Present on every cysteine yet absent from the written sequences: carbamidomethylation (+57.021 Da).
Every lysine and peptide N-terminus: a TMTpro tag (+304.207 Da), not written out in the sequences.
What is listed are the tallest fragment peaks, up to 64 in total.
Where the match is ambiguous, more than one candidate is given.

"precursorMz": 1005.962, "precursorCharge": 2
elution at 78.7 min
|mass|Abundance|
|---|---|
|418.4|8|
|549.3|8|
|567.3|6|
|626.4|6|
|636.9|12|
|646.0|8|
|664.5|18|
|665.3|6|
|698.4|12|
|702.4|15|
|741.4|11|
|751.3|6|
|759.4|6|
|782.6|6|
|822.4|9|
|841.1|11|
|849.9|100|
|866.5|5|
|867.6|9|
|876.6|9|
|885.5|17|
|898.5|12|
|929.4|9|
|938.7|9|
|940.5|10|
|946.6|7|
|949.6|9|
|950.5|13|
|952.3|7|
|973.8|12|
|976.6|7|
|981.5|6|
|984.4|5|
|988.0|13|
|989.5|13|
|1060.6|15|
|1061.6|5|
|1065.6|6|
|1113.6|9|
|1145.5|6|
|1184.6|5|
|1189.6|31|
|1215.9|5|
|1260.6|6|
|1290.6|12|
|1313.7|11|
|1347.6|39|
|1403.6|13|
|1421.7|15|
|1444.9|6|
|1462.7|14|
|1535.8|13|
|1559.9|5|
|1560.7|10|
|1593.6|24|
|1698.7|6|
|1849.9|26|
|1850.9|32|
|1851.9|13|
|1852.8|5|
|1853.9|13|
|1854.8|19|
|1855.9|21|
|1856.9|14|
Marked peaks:
- 418.4: b1
- 549.3: b2
- 664.5: b3
- 665.3: b3 iso1
- 698.4: y5
- 751.3: b4
- 822.4: b5
- 898.5: y7
- 950.5: b6
- 1113.6: b7
- 1184.6: b8
- 1189.6: y9
- 1260.6: y10
- 1313.7: b9
- 1347.6: y11
- 1462.7: y12
- 1593.6: y13
Sequences that fit:
1) IMDSAQYAEFCESR	99%
Modified residues: only the fixed ones; Formula: C79[13C]7H132N20[15N]2O29S2; From protein: Transcription initiation protein SPT3 homolog (SUPT3H, O75486); Residues: 176-189; Taxon: Homo sapiens; Residues the ladder does not order: F10-R14

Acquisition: Sample species: Homo sapiens. The sample: strain: HEK293T; material: cell lysate, soluble fraction after heating; treatment: thermal gradient 42-62 °C (PISA); fraction: 2. The digesting enzyme was trypsin. The spectra come from Orbitrap Eclipse, and fragmentation was by CID. The fragment scans are low resolution (about ±0.5 m/z).